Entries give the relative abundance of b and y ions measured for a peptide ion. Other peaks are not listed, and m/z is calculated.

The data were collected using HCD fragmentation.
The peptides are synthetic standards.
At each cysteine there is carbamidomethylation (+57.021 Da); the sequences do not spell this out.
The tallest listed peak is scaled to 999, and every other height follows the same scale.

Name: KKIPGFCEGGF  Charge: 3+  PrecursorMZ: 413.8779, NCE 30
129.102 192 b2^2
166.086 999 y1
223.108 234 y2
257.197 37 b2
280.129 10 y3
336.216 26 b6^2
370.281 136 b3
416.231 134 b7^2
467.334 4 b4
480.752 82 b8^2
509.263 90 b9^2
524.355 4 b5
537.774 204 b10^2
671.424 22 b6
831.455 8 b7
960.497 7 b8

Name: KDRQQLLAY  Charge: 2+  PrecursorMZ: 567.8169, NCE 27
182.081 999 y1
244.129 47 b2
253.118 559 y2
328.677 48 b5^2
366.202 52 y3
385.219 444 b6^2
441.761 866 b7^2
477.280 803 b8^2
656.347 75 b5
769.432 298 b6
1006.532 122 y8

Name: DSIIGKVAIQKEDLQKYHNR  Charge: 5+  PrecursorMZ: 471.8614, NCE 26
175.119 226 y1
203.066 321 b2
295.146 71 y4^2
316.150 77 b3
429.234 111 b4
466.593 210 b13^3
479.764 182 y7^2
524.615 250 y12^3
548.294 531 y13^3
581.316 290 y14^3
589.672 135 b16^3
601.799 272 y9^2
643.022 999 y16^3
644.026 152 b17^3
665.847 232 y10^2
680.716 236 y17^3

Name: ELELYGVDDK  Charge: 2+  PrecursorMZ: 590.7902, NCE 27
147.113 35 y1
243.134 304 b2
262.140 159 y2
348.664 46 y6^2
372.177 179 b3
377.167 247 y3
405.206 28 y7^2
469.727 6 y8^2
476.235 70 y4
485.261 34 b4
526.269 12 y9^2
533.257 999 y5
648.324 9 b5
696.320 936 y6
705.345 5 b6
804.414 3 b7
809.404 428 y7
938.447 430 y8
1051.531 15 y9

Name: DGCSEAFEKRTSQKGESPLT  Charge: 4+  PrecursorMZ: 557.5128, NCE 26
120.066 819 y1
173.056 140 b2
333.086 157 b3
546.277 37 y5
603.298 42 y6
603.311 42 y16^3
632.322 378 y17^3
633.283 97 b17^3
665.634 322 b18^3
685.665 325 y18^3
703.329 999 b19^3
704.672 82 y19^3
949.421 45 b17^2

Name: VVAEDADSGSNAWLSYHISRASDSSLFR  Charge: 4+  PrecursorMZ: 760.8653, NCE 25
175.119 328 y1
199.144 999 b2
270.181 337 b3
514.251 103 b5
609.336 228 y5
619.828 109 y11^2
642.327 125 y16^3
688.357 461 y12^2
769.889 346 y13^2
781.049 260 y21^3
813.405 916 y14^2
819.391 402 y22^3
840.386 104 b24^3
843.070 152 y23^3
869.947 622 y15^2
881.413 645 y24^3
924.427 341 y25^3
948.106 588 y26^3
962.987 682 y16^2
998.505 308 y17^2
1055.527 297 y18^2
1127.554 610 y20^2
1171.070 298 y21^2
1228.583 325 y22^2

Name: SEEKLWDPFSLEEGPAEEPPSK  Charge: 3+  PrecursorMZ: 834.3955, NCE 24
147.113 53 y1
217.082 88 b2
234.145 17 y2
331.198 99 y3
346.124 62 b3
427.716 589 y8^2
428.250 999 y4
456.227 198 y9^2
474.219 54 b4
493.235 96 b8^2
520.748 97 y10^2
557.293 195 y5
566.769 45 b9^2
585.270 78 y11^2
587.304 111 b5
610.285 160 b10^2
641.812 54 y12^2
666.827 43 b11^2
685.328 48 y13^2
686.336 163 y6
731.348 206 b12^2
757.373 75 y7
773.383 346 b6
795.870 152 b13^2
807.388 171 y15^2
824.380 205 b14^2
854.425 852 y8
864.902 46 y16^2
888.410 473 b7
908.425 36 b16^2
911.447 859 y9
972.947 46 b17^2
985.463 39 b8
1037.468 132 b18^2
1040.490 500 y10
1085.994 16 b19^2
1132.531 175 b9
1134.521 39 b20^2
1169.532 256 y11
1178.037 13 b21^2
1219.563 184 b10
1282.616 66 y12
1332.647 111 b11
1369.648 72 y13
1461.690 71 b12
1590.732 77 b13
1647.754 94 b14

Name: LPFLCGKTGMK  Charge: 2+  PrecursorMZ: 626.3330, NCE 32
147.113 83 y1
211.144 180 b2
278.153 18 y2
335.175 37 y3
358.213 203 b3
391.188 26 y7^2
436.222 69 y4
447.730 47 y8^2
459.249 14 b8^2
471.297 47 b4
487.760 2 b9^2
521.265 127 y9^2
553.280 4 b10^2
564.317 21 y5
569.791 999 y10^2
621.339 145 y6
631.327 12 b5
688.349 5 b6
781.370 344 y7
816.444 14 b7
894.454 312 y8
917.491 8 b8
974.513 9 b9
1041.522 271 y9
1105.553 20 b10
1138.575 71 y10

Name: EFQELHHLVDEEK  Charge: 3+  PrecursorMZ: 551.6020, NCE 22
147.113 72 y1
276.155 282 y2
277.118 109 b2
366.692 31 y6^2
405.198 67 y3
435.222 105 y7^2
461.214 28 b7^2
503.751 372 y8^2
517.756 35 b8^2
520.225 83 y4
560.293 449 y9^2
567.291 15 b9^2
619.293 118 y5
624.804 805 b10^2
624.815 805 y10^2
688.844 999 y11^2
689.325 570 b11^2
732.377 76 y6
753.847 96 b12^2
762.378 127 y12^2
784.362 15 b6
869.436 33 y7

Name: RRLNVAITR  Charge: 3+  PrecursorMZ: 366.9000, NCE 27
157.108 131 b2^2
175.119 520 y1
195.129 46 y3^2
213.650 30 b3^2
230.648 42 y4^2
270.672 147 b4^2
276.167 350 y2
280.182 17 y5^2
313.210 15 b2
320.206 89 b5^2
355.725 502 b6^2
389.251 960 y3
412.267 547 b7^2
426.294 17 b3
460.288 999 y4
462.791 366 b8^2
471.796 395 y8^2
559.356 153 y5
673.399 62 y6
710.442 34 b6
786.483 57 y7

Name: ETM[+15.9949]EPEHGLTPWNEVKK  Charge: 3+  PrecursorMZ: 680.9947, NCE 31
147.113 262 y1
231.098 72 b2
275.208 286 y2
374.276 132 y3
378.133 62 b3
450.751 684 y7^2
501.274 116 y8^2
503.319 71 y4
586.327 17 y10^2
617.362 247 y5
654.857 274 y11^2
719.378 36 y12^2
767.904 509 y13^2
803.441 267 y6
832.426 62 y14^2
834.354 16 b14^2
900.494 999 y7
905.943 145 y15^2
956.467 13 y16^2
1001.541 220 y8
1040.435 29 b9
1114.625 51 y9
1141.483 30 b10
1171.647 156 y10
1308.706 33 y11

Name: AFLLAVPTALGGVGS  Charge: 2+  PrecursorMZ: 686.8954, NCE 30
106.050 68 y1
163.071 199 y2
219.113 426 b2
262.140 41 y3
319.161 17 y4
332.197 641 b3
376.183 73 y5
445.281 316 b4
489.267 105 y6
516.318 587 b5
560.304 55 y7
615.386 309 b6
661.352 22 y8
712.439 9 b7
758.404 999 y9
813.487 15 b8
857.473 116 y10
884.524 46 b9
928.510 14 y11
997.608 17 b10
1041.594 9 y12
1111.651 67 b12

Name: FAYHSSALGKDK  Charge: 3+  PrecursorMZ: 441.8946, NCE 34
147.113 288 y1
219.113 187 b2
262.140 479 y2
280.674 100 y5^2
390.235 77 y3
403.224 88 y8^2
447.256 848 y4
471.754 999 y9^2
553.285 493 y10^2
560.340 291 y5
588.804 645 y11^2
606.267 49 b5
631.377 150 y6
718.409 235 y7
764.336 102 b7
805.441 515 y8
942.500 99 y9